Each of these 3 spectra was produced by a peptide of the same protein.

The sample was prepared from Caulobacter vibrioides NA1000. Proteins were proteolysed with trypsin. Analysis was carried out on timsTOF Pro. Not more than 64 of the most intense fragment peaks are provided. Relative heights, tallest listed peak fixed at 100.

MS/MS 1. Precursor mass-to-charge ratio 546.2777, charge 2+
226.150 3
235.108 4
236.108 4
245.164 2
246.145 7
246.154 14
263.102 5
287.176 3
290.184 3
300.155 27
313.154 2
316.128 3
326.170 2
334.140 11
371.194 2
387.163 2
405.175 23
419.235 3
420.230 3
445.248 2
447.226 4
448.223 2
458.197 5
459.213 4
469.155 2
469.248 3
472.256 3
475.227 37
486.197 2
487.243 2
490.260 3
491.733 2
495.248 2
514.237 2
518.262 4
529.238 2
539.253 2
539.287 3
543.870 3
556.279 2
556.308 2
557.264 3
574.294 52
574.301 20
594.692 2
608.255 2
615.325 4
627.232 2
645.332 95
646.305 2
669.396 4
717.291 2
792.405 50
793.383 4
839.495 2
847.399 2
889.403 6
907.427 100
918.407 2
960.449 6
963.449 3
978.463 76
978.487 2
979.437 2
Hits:
1. IADFAVNDAR 99%
Peak annotations: y2 246.15, y4 475.23, y5 574.29, y6 645.33, y7 792.41, y8 907.43, y9 978.46, b3 300.16, b4 447.23, b5 518.26, y4-NH3 458.20, y5-H2O 556.28, y5-NH3 557.26, y9-H2O 960.45, int. DF-CO 235.11, int. DF 263.10, int. ADF 334.14, int. ADFA 405.18

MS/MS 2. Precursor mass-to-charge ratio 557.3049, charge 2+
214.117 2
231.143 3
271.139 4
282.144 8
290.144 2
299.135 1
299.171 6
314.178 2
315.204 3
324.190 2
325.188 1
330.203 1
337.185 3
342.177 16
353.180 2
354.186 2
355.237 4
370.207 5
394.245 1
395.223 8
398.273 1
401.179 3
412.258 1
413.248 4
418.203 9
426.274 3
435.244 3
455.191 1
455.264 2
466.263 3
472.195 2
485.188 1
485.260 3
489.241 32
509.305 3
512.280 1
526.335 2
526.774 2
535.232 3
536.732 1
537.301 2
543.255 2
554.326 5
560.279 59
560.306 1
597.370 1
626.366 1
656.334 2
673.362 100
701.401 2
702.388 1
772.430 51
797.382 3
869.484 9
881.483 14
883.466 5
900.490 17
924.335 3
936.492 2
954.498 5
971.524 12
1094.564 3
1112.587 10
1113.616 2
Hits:
1. AAAQVLAAQDR 99%
Peak annotations: y2 290.14, y3 418.20, y4 489.24, y5 560.28, y6 673.36, y6 2+ 337.19, y7 772.43, y8 900.49, y9 971.52, b3 214.12, b4 342.18, b6 554.33, y3-NH3 401.18, y5-NH3 543.26, y6-NH3 656.33, y8-NH3 883.47, y9-NH3 954.50, b6-NH3 537.30, a6 526.34, int. AAQ 271.14, int. AQV 299.17, int. AAQV 370.21

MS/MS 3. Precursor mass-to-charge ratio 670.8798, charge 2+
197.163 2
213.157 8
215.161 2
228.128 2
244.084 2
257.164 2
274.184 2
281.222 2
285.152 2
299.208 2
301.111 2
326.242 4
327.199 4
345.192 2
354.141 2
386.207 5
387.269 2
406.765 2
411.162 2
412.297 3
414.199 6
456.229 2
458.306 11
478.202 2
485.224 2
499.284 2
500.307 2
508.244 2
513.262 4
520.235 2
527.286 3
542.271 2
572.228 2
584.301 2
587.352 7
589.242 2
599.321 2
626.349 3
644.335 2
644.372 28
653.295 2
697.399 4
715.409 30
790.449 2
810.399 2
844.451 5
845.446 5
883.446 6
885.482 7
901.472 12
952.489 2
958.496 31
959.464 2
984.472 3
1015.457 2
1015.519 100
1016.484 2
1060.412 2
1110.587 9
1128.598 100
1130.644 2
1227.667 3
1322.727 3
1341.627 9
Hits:
1. IVIGGGEAGEALVR 99%
Peak annotations: y2 274.18, y3 387.27, y4 458.31, y5 587.35, y6 644.37, y7 715.41, y8 844.45, y9 901.47, y10 958.50, y11 1015.52, y12 1128.60, y13 1227.67, b2 213.16, b3 326.24, b7 626.35, b8 697.40, b10 883.45, y2-NH3 257.16, y12-H2O 1110.59, int. IGGG 285.15, int. GGGE 301.11, int. VIGG 327.20

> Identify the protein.
N-succinylglutamate 5-semialdehyde dehydrogenase 1 (astD1, Q9AAL5).

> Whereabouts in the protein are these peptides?
IADFAVNDAR (17-26), IVIGGGEAGEALVR (185-198), AAAQVLAAQDR (315-325).

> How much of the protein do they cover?
35 of the 472 residues, or 7%.